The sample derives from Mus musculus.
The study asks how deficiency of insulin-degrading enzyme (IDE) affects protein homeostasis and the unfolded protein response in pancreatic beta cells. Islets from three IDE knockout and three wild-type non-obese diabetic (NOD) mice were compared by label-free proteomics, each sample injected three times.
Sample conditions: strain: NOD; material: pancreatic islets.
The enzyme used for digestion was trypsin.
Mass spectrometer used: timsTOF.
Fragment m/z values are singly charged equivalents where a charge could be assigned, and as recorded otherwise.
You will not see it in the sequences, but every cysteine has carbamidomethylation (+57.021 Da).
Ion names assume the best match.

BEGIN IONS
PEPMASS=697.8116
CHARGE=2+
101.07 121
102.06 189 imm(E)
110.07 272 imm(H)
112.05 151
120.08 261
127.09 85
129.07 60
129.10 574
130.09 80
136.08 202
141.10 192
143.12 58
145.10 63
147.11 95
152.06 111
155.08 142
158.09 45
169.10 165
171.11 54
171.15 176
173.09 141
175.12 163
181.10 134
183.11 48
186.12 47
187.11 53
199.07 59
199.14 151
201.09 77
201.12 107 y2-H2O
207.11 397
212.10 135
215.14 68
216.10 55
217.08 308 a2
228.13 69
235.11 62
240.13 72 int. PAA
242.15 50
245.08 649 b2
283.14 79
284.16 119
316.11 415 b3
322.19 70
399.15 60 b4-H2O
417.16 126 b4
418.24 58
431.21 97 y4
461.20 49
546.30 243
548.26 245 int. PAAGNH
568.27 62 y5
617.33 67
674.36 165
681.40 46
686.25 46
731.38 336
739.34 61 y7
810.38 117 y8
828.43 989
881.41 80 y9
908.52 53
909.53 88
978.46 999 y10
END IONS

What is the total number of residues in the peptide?
Its length is 14 residues.

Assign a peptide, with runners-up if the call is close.
DEATPAAGNHPDSL
Chance of being right: 99%